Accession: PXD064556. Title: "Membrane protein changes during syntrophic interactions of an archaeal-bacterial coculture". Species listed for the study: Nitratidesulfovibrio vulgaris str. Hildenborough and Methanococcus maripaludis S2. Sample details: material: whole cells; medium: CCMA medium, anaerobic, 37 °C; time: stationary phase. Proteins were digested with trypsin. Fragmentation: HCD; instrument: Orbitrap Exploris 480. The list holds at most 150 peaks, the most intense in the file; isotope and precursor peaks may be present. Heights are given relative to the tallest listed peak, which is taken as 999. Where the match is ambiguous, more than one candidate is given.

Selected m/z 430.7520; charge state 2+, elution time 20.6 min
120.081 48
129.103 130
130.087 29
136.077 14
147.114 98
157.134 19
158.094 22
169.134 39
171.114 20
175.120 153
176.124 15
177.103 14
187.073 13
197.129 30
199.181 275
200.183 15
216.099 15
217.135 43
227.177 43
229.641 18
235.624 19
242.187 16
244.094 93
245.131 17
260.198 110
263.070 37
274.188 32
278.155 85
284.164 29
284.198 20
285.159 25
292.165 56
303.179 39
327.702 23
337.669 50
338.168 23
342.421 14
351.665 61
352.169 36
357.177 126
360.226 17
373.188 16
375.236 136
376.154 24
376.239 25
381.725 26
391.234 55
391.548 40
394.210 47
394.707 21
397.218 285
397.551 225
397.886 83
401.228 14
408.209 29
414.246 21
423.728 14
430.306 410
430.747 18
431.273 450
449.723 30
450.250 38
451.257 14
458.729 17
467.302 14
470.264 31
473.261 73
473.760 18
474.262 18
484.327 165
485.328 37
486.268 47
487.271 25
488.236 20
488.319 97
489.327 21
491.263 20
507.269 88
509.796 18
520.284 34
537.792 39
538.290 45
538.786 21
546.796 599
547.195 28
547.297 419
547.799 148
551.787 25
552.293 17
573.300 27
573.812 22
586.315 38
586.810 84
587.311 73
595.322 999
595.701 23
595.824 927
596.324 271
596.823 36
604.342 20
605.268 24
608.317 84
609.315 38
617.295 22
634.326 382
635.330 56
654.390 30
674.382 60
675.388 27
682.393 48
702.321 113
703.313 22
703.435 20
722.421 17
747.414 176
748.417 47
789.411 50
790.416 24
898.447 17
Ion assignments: 129.103 = y1-H2O, 130.087 = y1-NH3, 147.114 = y1, 199.181 = a2, 200.183 = a2 isotope, 227.177 = b2, 278.155 = y2, 470.264 = b4, 520.284 = y4, 617.295 = y5-NH3, 634.326 = y5, 635.330 = y5 isotope, 747.414 = y6, 748.417 = y6 isotope
Matches:
#1 LINEIMK: 0.99
Mods: none | Chemical formula: C38H69N9O11S | Monoisotopic mass: 859.4837 Da | Bond coverage: 6 of 6 | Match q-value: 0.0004 | Species: Methanococcus maripaludis | Measured neutral mass: 859.489 Da